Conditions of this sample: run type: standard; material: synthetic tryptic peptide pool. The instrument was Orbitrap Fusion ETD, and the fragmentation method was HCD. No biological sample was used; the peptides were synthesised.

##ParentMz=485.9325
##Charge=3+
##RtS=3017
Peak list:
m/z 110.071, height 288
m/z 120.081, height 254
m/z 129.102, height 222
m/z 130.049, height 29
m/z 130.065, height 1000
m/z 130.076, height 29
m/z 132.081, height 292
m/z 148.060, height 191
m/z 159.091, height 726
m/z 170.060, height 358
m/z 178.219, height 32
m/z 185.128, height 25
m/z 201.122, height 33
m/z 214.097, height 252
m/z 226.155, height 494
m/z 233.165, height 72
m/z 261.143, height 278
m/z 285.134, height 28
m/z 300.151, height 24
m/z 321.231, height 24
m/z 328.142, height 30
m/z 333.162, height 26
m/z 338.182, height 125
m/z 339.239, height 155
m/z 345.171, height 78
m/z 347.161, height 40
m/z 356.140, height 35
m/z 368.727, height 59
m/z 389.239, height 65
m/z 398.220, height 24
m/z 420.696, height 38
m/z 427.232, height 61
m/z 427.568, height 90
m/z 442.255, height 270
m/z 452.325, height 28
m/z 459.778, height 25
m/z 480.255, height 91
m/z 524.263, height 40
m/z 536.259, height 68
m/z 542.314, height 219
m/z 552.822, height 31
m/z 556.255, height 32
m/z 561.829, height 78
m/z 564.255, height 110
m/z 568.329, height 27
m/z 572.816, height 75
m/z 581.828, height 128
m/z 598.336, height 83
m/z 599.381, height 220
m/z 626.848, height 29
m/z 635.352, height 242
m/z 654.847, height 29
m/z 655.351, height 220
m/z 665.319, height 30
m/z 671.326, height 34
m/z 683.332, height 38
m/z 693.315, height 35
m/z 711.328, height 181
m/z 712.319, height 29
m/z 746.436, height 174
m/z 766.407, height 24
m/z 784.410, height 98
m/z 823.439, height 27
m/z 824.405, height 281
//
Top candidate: WWSLHFLPKLE
Chance of being right: 99%
Modifications: none | Explained intensity: 43% | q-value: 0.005 | Neutral mass: 1454.776 Da
Fragment annotation:
159.091,imm. W
110.071,imm. H
261.143,y2
442.255,y7^2+
120.081,imm. F
635.352,y10^2+
599.381,y5
542.314,y9^2+
148.060,y1
746.436,y6
339.239,internal LPK
338.182,internal SLH
480.255,precursor-17^3+
598.336,b9^2+
345.171,a2
389.239,y3
524.263,internal WSLH
626.848,y10-17^2+
130.049,y1-18
452.325,internal LPKL
398.220,internal LHF